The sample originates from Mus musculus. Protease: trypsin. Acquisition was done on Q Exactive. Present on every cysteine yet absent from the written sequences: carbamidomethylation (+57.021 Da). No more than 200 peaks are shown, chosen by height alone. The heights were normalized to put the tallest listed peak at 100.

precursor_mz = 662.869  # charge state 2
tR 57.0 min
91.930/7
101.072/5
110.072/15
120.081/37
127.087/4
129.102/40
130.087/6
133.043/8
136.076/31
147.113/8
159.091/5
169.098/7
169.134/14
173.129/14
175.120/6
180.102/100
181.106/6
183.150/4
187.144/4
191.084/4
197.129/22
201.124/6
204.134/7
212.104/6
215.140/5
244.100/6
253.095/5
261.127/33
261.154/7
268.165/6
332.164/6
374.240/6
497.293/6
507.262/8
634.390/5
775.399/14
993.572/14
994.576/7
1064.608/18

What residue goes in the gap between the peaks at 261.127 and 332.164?
Gap of 71.037 observed, consistent with residue mass 71.037 for alanine (A).

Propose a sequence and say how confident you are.
1. IM(+15.99)APVYFILGGK, probability 99%

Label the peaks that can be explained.
120.08 = F immonium | 129.10 = y(1)-H2O+ | 130.09 = y(1)-NH3+ | 136.08 = Y immonium | 147.11 = y(1)+ | 197.13 = b(2)-CH4SO+ | 204.13 = y(2)+ | 261.13 = b(2)+ | 261.15 = y(3)+ | 268.17 = b(3)-CH4SO+ | 332.16 = b(3)+ | 374.24 = y(4)+ | 497.29 = y(9)++ | 507.26 = internal PVYF | 634.39 = y(6)+ | 993.57 = y(9)+ | 994.58 = y(9)+ isotope | 1064.61 = y(10)+